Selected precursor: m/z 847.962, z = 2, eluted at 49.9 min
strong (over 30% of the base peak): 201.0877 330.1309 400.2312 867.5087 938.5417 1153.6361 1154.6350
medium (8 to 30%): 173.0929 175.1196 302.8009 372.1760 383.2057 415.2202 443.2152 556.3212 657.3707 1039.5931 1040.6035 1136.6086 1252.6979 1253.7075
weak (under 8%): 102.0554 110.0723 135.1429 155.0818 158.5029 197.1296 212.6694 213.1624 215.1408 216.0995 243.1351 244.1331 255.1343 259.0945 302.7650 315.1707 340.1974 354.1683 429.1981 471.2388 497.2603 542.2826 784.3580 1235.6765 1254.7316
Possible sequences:
  AEELVNTAPLTGVPQR (confidence 0.99)
Modifications: none
Monoisotopic mass: 1693.8999 Da
Share of listed intensity explained: 89%
Backbone bonds with an ion: 11 of 15
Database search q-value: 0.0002
Precursor neutral mass: 1693.909 Da
Fragment assignments: 102.0554 is immonium E, 173.0929 is a_2, 175.1196 is y_1, 197.1296 is VP internal, 201.0877 is b_2, 213.1624 is LV internal, 215.1408 is LT internal, 216.0995 is NT internal, 243.1351 is EL internal, 259.0945 is EE internal, 330.1309 is b_3, 354.1683 is EEL-H2O internal, 372.1760 is EEL internal, 383.2057 is y_3-NH3, 400.2312 is y_3, 415.2202 is a_4, 443.2152 is b_4, 542.2826 is b_5, 556.3212 is y_5, 657.3707 is y_6, 867.5087 is y_8, 938.5417 is y_9, 1039.5931 is y_10, 1040.6035 is y_10 isotope, 1136.6086 is y_11-NH3, 1153.6361 is y_11, 1154.6350 is y_11 isotope, 1235.6765 is y_12-NH3, 1252.6979 is y_12, 1253.7075 is y_12 isotope

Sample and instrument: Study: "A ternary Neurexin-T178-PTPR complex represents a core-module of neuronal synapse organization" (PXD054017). Species in the dataset: Mus musculus and Rattus norvegicus. Enzyme: trypsin. Fragmentation = HCD.